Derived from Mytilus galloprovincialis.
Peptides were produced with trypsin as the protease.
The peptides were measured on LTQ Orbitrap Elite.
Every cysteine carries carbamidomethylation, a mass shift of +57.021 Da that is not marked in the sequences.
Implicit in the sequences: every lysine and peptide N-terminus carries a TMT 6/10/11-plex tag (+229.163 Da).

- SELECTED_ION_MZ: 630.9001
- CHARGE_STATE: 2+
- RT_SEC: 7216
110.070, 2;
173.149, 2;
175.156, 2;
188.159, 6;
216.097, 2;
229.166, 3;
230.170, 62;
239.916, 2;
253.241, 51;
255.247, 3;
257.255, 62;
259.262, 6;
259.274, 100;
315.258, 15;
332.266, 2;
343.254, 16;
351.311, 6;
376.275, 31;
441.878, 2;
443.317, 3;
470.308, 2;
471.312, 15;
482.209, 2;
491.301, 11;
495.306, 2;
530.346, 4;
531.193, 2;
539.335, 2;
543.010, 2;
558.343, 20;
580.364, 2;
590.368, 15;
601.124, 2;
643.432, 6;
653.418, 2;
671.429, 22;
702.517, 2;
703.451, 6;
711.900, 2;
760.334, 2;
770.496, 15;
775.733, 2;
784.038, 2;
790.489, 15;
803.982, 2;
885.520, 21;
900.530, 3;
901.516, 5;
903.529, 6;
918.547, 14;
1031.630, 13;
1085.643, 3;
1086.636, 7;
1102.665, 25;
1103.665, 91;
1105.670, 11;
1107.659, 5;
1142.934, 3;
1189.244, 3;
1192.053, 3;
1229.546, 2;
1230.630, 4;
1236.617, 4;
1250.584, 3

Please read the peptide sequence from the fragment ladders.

The neutral mass calculated from the precursor m/z 630.9001 and charge 2+ is 1259.786 Da.

y ladder as read from the C-terminus, with water plus a proton (19.018) as the base:
y1 376.275: +357.257 = K(+229.16)
y2 491.301: +115.026 = D
y3 590.368: +99.067 = V
y4 703.451: +113.083 = L/I
y5 790.489: +87.038 = S
y6 918.547: +128.058 = Q
Beyond the last y ion, up to the whole peptide (MH+): 342.25 = L/I with the terminal +229.16

b ladder (N-terminus first), start = proton (1.007):
b1 343.254: +342.247 = L/I with the terminal +229.16
b2 471.312: +128.058 = Q
b3 558.343: +87.031 = S
b4 671.429: +113.086 = L/I
b5 770.496: +99.067 = V
b6 885.520: +115.024 = D
Final b -> MH+ less water: 357.26 = K(+229.16)

This spectrum was matched to LQSLVDK, which has a computed mass of 1259.785 Da. The masses do not tell L from I, so that choice is not read from the ladders.

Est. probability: 0.98
What each peak is:
* 376.275 = y1
* 491.301 = y2
* 590.368 = y3
* 703.451 = y4
* 790.489 = y5
* 918.547 = y6
* 343.254 = b1
* 471.312 = b2
* 558.343 = b3
* 671.429 = b4
* 770.496 = b5
* 885.520 = b6
* 900.530 = y6-18
* 901.516 = y6-17
* 653.418 = b4-18
* 315.258 = a1
* 443.317 = a2
* 530.346 = a3
* 643.432 = a4
* 230.170 = tag ion